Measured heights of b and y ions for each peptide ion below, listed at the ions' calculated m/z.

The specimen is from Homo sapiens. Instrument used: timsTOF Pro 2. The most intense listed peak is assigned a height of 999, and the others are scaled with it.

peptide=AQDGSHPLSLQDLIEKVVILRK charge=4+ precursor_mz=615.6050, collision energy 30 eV
• pk 492.832 826 = y8(2+)
• pk 529.382 999 = y4
• pk 625.294 681 = b12(2+)
• pk 628.450 537 = y5
• pk 663.429 410 = y11(2+)
• pk 727.459 468 = y12(2+)
• pk 727.519 289 = y6
• pk 784.001 468 = y13(2+)
• pk 802.899 433 = b15(2+)
• pk 827.517 583 = y14(2+)
• pk 932.585 681 = y16(2+)
• pk 984.656 318 = y8

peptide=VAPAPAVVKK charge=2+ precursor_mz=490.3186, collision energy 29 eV
• pk 268.166 406 = b3
• pk 275.208 434 = y2
• pk 374.276 450 = y3
• pk 436.255 192 = b5
• pk 473.345 494 = y4
• pk 544.382 489 = y5
• pk 641.434 840 = y6
• pk 712.472 565 = y7
• pk 809.524 999 = y8
• pk 880.561 313 = y9

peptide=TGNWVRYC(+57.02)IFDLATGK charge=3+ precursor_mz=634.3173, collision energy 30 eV
• pk 489.303 394 = y5
• pk 512.760 958 = y9(2+)
• pk 519.235 877 = b8(2+)
• pk 575.777 788 = b9(2+)
• pk 604.330 646 = y6
• pk 672.342 476 = y11(2+)
• pk 721.877 999 = y12(2+)
• pk 751.398 530 = y7
• pk 814.916 972 = y13(2+)
• pk 900.448 544 = y15(2+)
• pk 1150.546 265 = b9

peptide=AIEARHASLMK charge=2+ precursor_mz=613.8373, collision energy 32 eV
• pk 278.153 76 = y2
• pk 541.309 610 = b5
• pk 686.365 389 = y6
• pk 836.437 999 = b8
• pk 949.521 999 = b9
• pk 1042.546 206 = y9
• pk 1080.562 328 = b10

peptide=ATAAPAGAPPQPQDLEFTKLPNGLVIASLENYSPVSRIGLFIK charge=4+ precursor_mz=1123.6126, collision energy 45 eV
• pk 244.129 999 = b3
• pk 315.166 802 = b4
• pk 412.219 810 = b5
• pk 483.256 333 = b6
• pk 540.278 749 = b7
• pk 611.315 666 = b8
• pk 708.367 749 = b9
• pk 933.479 954 = b11
• pk 1004.067 939 = y18(2+)
• pk 1244.202 711 = y23(2+)

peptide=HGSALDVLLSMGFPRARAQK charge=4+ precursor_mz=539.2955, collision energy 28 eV
• pk 353.157 344 = b4
• pk 466.241 427 = b5
• pk 515.799 257 = y9(2+)
• pk 581.268 353 = b6
• pk 581.319 732 = y10(2+)
• pk 624.835 999 = y11(2+)
• pk 680.336 389 = b7
• pk 681.377 662 = y12(2+)
• pk 737.919 421 = y13(2+)
• pk 787.453 334 = y14(2+)
• pk 793.420 312 = b8
• pk 844.967 321 = y15(2+)
• pk 906.504 222 = b9

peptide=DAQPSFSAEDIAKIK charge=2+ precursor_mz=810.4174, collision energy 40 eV
• pk 315.130 649 = b3
• pk 388.292 837 = y3
• pk 412.183 731 = b4
• pk 459.329 749 = y4
• pk 499.215 756 = b5
• pk 572.413 375 = y5
• pk 646.283 368 = b6
• pk 687.440 300 = y6
• pk 733.315 693 = b7
• pk 816.483 593 = y7
• pk 887.520 237 = y8
• pk 933.395 450 = b9
• pk 974.552 287 = y9
• pk 1121.620 137 = y10
• pk 1161.506 512 = b11
• pk 1208.652 487 = y11
• pk 1305.705 999 = y12
• pk 1473.722 125 = b14

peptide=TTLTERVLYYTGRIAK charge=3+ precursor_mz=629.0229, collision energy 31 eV
• pk 316.187 173 = b3
• pk 331.234 130 = y3
• pk 401.227 329 = b7(2+)
• pk 404.737 292 = y7(2+)
• pk 417.234 116 = b4
• pk 457.769 252 = b8(2+)
• pk 486.269 255 = y8(2+)
• pk 539.301 261 = b9(2+)
• pk 544.357 259 = y5
• pk 592.345 349 = y10(2+)
• pk 645.404 582 = y6
• pk 670.396 202 = y11(2+)
• pk 671.356 61 = b11(2+)
• pk 699.867 336 = b12(2+)
• pk 702.378 204 = b6
• pk 734.917 220 = y12(2+)
• pk 785.441 716 = y13(2+)
• pk 801.446 250 = b7
• pk 808.468 187 = y7
• pk 841.983 999 = y14(2+)
• pk 869.978 204 = b15(2+)
• pk 892.507 617 = y15(2+)
• pk 914.531 364 = b8
• pk 971.531 367 = y8
• pk 1077.594 156 = b9
• pk 1084.615 134 = y9
• pk 1240.657 165 = b10
• pk 1468.827 127 = y12

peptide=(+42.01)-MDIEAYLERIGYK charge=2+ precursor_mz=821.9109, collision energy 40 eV
• pk 289.085 733 = b2
• pk 402.169 533 = b3
• pk 480.282 659 = y4
• pk 531.212 607 = b4
• pk 602.249 999 = b5
• pk 636.383 400 = y5
• pk 765.425 880 = y6
• pk 878.509 474 = y7
• pk 1041.573 207 = y8
• pk 1112.610 81 = y9
• pk 1241.652 437 = y10

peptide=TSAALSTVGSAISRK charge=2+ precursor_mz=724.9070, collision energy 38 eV
• pk 260.124 209 = b3
• pk 331.161 372 = b4
• pk 390.246 297 = y3
• pk 444.245 302 = b5
• pk 503.330 136 = y4
• pk 531.277 295 = b6
• pk 574.367 206 = y5
• pk 632.325 134 = b7
• pk 661.399 279 = y6
• pk 718.421 999 = y7
• pk 731.393 142 = b8
• pk 788.415 46 = b9
• pk 817.489 368 = y8
• pk 875.447 84 = b10
• pk 918.537 516 = y9
• pk 946.484 43 = b11
• pk 1005.569 902 = y10
• pk 1059.568 33 = b12
• pk 1118.653 299 = y11
• pk 1189.690 213 = y12
• pk 1260.727 96 = y13
• pk 1302.701 123 = b14
• pk 1347.759 9 = y14